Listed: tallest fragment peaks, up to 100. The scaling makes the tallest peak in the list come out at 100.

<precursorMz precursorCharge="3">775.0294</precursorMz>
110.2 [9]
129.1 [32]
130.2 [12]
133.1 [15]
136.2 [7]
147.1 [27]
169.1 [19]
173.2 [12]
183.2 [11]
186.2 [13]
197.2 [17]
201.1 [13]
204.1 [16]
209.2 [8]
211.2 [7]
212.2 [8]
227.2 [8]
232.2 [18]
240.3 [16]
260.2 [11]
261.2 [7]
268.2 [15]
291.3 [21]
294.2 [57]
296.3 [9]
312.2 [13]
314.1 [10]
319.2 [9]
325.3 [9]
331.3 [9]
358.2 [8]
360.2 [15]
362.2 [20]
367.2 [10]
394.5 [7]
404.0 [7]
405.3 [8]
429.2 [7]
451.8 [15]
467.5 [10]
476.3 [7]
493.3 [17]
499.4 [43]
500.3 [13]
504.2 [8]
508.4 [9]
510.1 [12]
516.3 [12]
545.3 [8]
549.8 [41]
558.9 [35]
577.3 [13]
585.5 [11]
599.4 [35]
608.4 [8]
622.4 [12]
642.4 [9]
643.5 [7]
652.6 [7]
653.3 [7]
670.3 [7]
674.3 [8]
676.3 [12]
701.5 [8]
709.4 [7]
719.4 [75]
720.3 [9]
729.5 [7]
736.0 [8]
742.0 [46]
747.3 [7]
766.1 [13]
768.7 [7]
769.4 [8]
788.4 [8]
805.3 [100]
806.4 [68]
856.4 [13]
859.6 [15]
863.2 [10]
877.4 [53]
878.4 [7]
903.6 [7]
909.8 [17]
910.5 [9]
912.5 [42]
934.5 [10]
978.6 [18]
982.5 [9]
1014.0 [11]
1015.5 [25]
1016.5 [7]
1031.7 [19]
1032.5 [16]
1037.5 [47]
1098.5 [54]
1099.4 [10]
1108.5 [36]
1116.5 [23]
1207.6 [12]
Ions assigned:
mz,ion
805.3,b7
719.4,y7
806.4,y8
1098.5,b10-H2O
877.4,y9
1037.5,y10
1108.5,y11
599.4,b11-H2O++
558.9,b10++
129.1,y1-H2O
147.1,y1
1015.5,b9
1116.5,b10
291.3,y3
362.2,y4 or b3
493.3,y5
204.1,y2
360.2,y7++
186.2,y2-H2O
577.3,b5
1207.6,y12
622.4,y6
1099.4,b10-H2O isotope
720.3,y7 isotope
608.4,b11++
674.3,b6
1016.5,b9 isotope
878.4,y9 isotope
261.2,b2
Top candidate: YPTQSPMPLTVAC[Carbamidomethyl]ASPEMASGK
Estimated probability: 99%
Modifications: carbamidomethylation on C13 | Chemical formula: C99H159N25O33S3 | Monoisotopic mass: 2322.0694 Da | Intensity explained: 47% | Cleavages seen: 16 of 21 | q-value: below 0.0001 | Residues the ladder does not order: Y1-P2, T3-S5, P8-L9, M18-A19

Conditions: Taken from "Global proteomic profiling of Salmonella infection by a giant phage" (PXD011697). Conditions of this sample: organism: Salmonella enterica serovar Typhimurium; material: cells; medium: M9CA medium with glucose. Proteolysis: trypsin. Recorded on Orbitrap Fusion Lumos. Fragment tolerance: 0.5 m/z.